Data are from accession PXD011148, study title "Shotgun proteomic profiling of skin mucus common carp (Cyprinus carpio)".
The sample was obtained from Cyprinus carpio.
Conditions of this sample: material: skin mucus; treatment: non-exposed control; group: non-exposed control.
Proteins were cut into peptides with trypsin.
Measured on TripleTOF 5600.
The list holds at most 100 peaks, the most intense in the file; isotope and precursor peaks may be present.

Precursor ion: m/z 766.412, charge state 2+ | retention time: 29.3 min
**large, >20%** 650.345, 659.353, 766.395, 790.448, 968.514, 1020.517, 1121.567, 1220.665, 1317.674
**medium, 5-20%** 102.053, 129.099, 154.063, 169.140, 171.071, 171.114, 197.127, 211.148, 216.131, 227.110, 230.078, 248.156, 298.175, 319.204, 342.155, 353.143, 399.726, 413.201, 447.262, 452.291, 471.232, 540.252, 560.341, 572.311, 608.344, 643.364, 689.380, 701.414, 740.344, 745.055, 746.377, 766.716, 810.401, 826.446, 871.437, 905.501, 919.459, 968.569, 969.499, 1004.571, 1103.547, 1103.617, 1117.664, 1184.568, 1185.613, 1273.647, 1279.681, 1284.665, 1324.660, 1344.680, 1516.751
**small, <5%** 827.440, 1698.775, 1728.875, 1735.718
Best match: ITPVTTETEIQATK - very strong
Elemental formula: C66H114N16O25; Cleavages seen: 9 of 13; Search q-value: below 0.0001; Neutral mass: 1530.809 Da; Stretches of unproven order: I1-T2, P3-V4, E7-T8, T13-K14
Fragment matches:
mz,ion
197.13,b2-H2O
248.16,y2
298.18,int. TPV
319.20,y3
447.26,y4
560.34,y5
650.35,y12-H2O^2
659.35,y12^2
689.38,y6
919.46,y8
1020.52,y9
1103.55,y10-H2O
1121.57,y10
1284.67,b12
1317.67,y12